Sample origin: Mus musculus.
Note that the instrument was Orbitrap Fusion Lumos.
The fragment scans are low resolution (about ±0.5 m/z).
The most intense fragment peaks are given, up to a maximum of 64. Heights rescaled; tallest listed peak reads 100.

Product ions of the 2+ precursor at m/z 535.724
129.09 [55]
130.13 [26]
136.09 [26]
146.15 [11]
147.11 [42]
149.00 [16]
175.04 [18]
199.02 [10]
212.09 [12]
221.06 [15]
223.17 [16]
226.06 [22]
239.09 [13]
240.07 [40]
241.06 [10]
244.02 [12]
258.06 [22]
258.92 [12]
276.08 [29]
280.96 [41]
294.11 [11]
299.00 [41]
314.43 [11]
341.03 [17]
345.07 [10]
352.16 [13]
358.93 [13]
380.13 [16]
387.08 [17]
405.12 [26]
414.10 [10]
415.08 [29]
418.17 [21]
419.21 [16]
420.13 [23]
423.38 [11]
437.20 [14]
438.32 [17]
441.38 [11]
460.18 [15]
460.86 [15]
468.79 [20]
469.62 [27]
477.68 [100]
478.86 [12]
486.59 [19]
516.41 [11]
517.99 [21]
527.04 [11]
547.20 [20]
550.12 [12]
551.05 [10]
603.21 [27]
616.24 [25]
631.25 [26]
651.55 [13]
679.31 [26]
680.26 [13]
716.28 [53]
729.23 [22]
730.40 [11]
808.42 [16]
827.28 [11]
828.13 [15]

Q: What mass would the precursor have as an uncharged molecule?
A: Neutral mass: 1069.433 Da; formula: (m/z − 1.00728) × 2.

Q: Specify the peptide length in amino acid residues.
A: 8 residues long.

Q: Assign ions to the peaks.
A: 147.11 y1, 276.08 y2, 405.12 y3, 129.09 y1-H2O, 603.21 y5-H3PO4, 716.28 y6-H3PO4, 239.09 b2-H2O, 240.07 b2-NH3, 352.16 b3-H2O

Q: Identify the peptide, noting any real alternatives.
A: QQLS(+79.97)EEEK 99%

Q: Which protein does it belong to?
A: RNA polymerase-associated protein LEO1 (Leo1, Q5XJE5), residues 203 to 210.

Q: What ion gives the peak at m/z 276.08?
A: The m/z 276.08 peak is y2, meaning the last 2 residues (EK), charge 1+.

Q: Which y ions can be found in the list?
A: y1, y2 and y3.